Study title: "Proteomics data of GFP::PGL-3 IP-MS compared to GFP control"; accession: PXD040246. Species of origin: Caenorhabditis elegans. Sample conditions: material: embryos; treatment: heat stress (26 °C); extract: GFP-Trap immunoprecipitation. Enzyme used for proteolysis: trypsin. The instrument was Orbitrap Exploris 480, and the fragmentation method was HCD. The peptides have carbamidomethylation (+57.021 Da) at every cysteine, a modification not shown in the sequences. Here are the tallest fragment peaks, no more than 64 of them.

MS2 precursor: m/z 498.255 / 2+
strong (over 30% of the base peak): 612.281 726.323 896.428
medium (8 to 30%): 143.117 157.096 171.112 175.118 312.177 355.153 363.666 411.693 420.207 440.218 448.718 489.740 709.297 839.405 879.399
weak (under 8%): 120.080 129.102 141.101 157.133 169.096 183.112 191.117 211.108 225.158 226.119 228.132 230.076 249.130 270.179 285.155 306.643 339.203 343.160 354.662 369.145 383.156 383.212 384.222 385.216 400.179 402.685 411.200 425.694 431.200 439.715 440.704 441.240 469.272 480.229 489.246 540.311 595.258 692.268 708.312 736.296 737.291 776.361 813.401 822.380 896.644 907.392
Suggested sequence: VGLNDGGAHR
P(correct): 99%
Share of listed intensity explained: 83%
Cleavages seen: 8 of 9
Order not fixed by the main ion series: none
Identified fragments:
ion	m/z
y7	726.323
y6	612.281
y9	896.428
y9++	448.718
y7++	363.666
y1	175.118
b2	157.096
int. GL-CO	143.117
y8++	420.207
y8	839.405
y7-NH3	709.297
parent-NH3++	489.740
y7-NH3++	355.153
int. GL	171.112
y2	312.177
y8-NH3++	411.693
y9-NH3	879.399
b3	270.179
int. LN	228.132
a2	129.102
int. GLN	285.155
int. ND	230.076
b4	384.222
parent-H2O++	489.246
int. GLND	400.179
y8-NH3	822.380
y7-H2O++	354.662
y6-NH3	595.258
y3	383.212
int. LND	343.160
y9-H2O++	439.715
y7-H2O	708.312
y5-NH3	480.229
y5++	249.130
b9-NH3++	402.685
y6++	306.643
b9++	411.200